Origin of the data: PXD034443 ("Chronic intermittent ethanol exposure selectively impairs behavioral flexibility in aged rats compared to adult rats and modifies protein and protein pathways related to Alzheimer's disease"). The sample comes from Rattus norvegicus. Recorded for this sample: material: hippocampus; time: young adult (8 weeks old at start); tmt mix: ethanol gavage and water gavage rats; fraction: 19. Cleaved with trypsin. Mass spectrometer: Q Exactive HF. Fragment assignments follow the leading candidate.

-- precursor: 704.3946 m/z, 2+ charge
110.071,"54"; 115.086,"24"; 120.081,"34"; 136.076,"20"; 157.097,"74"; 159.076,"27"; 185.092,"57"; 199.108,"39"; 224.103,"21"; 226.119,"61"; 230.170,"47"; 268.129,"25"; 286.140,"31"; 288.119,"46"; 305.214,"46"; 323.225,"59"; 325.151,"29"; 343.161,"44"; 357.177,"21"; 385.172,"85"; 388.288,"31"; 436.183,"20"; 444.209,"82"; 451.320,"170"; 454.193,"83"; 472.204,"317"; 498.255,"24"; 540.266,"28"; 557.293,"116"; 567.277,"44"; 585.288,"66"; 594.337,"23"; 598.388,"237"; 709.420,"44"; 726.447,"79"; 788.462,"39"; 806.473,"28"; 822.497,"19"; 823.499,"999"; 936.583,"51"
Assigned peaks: 823.499 (y4+); 472.204 (b5+); 598.388 (y2+); 451.320 (y1+); 557.293 (a6+); 385.172 (internal-PTGE); 454.193 (b5-H2O+); 444.209 (a5+); 726.447 (y3+); 157.097 (a2+); 585.288 (b6+); 226.119 (internal-PQ); 185.092 (b2+); 936.583 (y5+); 305.214 (tag ion); 288.119 (internal-TGE); 709.420 (y3-NH3+); 567.277 (b6-H2O+); 343.161 (b4+); 199.108 (internal-PT); 120.081 (immonium F); 286.140 (b3+); 325.151 (b4-H2O+); 806.473 (y4-NH3+); 159.076 (internal-TG); 268.129 (b3-H2O+); 498.255 (internal-PTGEI)
ID: SPTGEIPQFK[+304.2071]
Estimated confidence: 99%
Calculated monoisotopic mass: 1406.7730 Da
Precursor error: +1.2 ppm
Explained intensity: 88%
Cleavages seen: 8 of 9
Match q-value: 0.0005
Organism: Rattus norvegicus
Observed mass: 1406.775 Da
Order not shown by the fragments: S1-P2